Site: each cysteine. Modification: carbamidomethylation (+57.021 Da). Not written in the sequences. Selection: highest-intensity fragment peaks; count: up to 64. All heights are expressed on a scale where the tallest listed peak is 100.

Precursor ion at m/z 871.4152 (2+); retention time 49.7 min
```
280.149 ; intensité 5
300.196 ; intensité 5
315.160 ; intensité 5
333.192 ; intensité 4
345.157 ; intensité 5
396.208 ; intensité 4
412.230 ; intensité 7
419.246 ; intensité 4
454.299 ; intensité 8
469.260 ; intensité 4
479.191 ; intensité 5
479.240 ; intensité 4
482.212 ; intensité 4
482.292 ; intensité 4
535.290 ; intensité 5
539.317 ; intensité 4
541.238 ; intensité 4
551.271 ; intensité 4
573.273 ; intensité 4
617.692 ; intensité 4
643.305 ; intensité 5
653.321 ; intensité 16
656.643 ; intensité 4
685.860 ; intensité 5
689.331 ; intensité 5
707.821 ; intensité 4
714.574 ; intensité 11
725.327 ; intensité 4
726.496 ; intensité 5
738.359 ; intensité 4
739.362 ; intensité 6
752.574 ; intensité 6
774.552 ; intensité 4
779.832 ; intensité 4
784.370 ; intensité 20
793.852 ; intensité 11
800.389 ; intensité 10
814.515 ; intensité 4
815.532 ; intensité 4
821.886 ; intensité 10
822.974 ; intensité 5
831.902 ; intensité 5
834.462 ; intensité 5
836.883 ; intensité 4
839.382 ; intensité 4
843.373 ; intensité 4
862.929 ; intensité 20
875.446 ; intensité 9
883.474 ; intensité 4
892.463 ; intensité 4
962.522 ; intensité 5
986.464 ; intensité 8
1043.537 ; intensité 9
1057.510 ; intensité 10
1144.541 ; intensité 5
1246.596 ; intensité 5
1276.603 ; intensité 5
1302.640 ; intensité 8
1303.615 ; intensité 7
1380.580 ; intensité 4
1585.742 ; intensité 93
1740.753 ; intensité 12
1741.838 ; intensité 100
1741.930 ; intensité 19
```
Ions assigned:
- y6, 653.321
- y7 +F, 800.389
- y8 +W, 986.464
- y9 +A, 1057.510
- y10 +S, 1144.541
- y14, 1585.742
- y15 2+ +G, 821.886
- y14-H2O 2+, 784.370
- b5-H2O, 479.240
- b8-H2O, 738.359
- prec, 1741.838
- int(WGT), 345.157
First choice: VGPWGTSAWFSYANAK (0.90)
Modifications: none
Mass error: -5.8 ppm
Bond coverage: 7 of 15
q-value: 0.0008
Source protein: TonB-dependent receptor (CCNA_00210, A0A0H3C4Q2)
Protein positions: 199-214
Taxon: Caulobacter vibrioides
Neutral mass: 1740.816 Da

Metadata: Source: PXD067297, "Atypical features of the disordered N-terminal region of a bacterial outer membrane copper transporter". Taxon: Caulobacter vibrioides NA1000. Sample details: strain: NA1000; medium: PYE. The peptides result from digestion with trypsin. Instrument | timsTOF Pro.